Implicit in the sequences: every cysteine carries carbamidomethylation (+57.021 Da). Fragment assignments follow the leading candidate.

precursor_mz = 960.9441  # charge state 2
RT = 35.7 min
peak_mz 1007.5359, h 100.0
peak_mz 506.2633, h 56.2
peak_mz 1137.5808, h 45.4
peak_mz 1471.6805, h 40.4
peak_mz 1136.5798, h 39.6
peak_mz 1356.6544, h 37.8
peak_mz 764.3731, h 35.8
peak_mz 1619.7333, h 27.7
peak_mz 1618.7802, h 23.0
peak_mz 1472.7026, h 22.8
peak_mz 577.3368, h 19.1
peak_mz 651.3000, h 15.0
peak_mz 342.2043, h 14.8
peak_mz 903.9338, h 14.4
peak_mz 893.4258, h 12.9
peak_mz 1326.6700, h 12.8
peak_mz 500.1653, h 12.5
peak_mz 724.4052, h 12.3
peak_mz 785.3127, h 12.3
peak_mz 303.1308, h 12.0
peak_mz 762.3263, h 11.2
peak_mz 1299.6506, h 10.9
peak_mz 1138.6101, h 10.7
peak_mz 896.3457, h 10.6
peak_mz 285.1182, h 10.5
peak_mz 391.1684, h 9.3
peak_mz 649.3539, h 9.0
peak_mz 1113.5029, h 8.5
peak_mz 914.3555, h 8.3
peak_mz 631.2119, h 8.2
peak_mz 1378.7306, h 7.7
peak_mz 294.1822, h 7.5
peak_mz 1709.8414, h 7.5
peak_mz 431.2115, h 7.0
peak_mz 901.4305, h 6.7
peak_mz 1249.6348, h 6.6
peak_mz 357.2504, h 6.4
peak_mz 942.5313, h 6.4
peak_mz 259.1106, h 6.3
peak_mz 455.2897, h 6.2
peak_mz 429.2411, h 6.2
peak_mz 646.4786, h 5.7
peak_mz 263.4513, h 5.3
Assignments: 357.2504 (y3), 577.3368 (y5), 724.4052 (y6), 1007.5359 (y8), 1136.5798 (y9), 1299.6506 (y10), 1356.6544 (y11), 1471.6805 (y12), 303.1308 (b3), 785.3127 (b7), 914.3555 (b8), 285.1182 (b3-H2O), 896.3457 (b8-H2O), 431.2115 (internal-PWF), 1137.5808 (y9 iso1)
Sequences that fit: {"SSQFDGYEPWFGYIPK": 0.99}
Molecular formula: C93H121N19O26 | Monoisotopic mass: 1919.8730 Da | Mass error: +0.3 ppm | Matched intensity: 50% | Bond coverage: 9 of 15 | Organism: Myxococcus xanthus

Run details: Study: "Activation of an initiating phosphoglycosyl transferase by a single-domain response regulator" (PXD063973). This sample is of Myxococcus xanthus DK 1622 origin. Recorded for this sample: strain: DK1622 background; material: cells. The proteins underwent trypsin digestion. Spectra were acquired by HCD fragmentation; the instrument was Orbitrap Exploris 480.